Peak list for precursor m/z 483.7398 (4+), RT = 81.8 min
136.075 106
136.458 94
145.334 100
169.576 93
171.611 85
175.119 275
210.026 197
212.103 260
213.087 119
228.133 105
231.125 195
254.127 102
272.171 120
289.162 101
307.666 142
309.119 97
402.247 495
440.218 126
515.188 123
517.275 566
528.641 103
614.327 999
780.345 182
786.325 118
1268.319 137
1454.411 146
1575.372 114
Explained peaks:
- y1, 175.119
- y2, 289.162
- y3, 402.247
- y4, 517.275
- y5, 614.327
- y5 2+, 307.666
- b6, 780.345
- internal PN, 212.103
- internal DP, 213.087
- internal NL, 228.133
- internal DPNL, 440.218
- internal FDHD, 515.188
Shortlist:
* KHFDHDPNLDVPDLNR: 0.90
Theoretical neutral mass: 1930.9286 Da
Error: +0.8 ppm
Intensity explained: 66%
Bonds covered: 6 of 15
Protein match: Uncharacterized protein (LtaPh_2409100, A0A640KI98)

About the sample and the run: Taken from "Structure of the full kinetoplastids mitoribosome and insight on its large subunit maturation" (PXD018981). Species in the dataset: Leishmania tarentolae and Trypanosoma cruzi cruzi. Digestion: trypsin. Spectrometer: Q Exactive.